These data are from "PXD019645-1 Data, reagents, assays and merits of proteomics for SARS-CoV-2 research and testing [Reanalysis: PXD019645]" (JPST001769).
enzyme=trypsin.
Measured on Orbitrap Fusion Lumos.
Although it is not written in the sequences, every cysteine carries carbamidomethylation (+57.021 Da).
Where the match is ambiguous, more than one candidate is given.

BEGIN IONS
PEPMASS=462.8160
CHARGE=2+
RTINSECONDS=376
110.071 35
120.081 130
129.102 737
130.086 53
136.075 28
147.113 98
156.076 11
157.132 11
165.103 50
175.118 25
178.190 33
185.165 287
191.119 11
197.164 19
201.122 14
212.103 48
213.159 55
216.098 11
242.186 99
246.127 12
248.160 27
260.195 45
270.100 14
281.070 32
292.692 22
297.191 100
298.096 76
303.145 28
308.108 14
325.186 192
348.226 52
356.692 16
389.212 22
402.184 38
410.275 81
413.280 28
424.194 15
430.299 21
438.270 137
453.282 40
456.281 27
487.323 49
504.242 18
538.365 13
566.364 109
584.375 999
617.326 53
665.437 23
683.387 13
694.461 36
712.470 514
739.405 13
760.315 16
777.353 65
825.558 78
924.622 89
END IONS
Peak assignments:
m/z 584.375: y6
m/z 129.102: y1-H2O
m/z 712.470: y7
m/z 185.165: a2
m/z 325.186: PGGL internal
m/z 438.270: PGGLL internal
m/z 242.186: y2-H2O
m/z 147.113: y1
m/z 924.622: prec
m/z 825.558: y8
m/z 213.159: b2
m/z 130.086: y1-NH3
m/z 348.226: y7-NH3^2+
m/z 487.323: y5
m/z 212.103: PGG internal
m/z 260.195: y2
m/z 413.280: y8^2+
m/z 665.437: b7
m/z 292.692: y6^2+
m/z 430.299: y4
Hits:
* VLKPGGLLK - 99%
Mods: none
Formula: C44H81N11O10
Precursor mass error: +0.7 ppm
Matched intensity: 74%
Observed mass: 923.617 Da
Residues the ladder does not order: G6-L7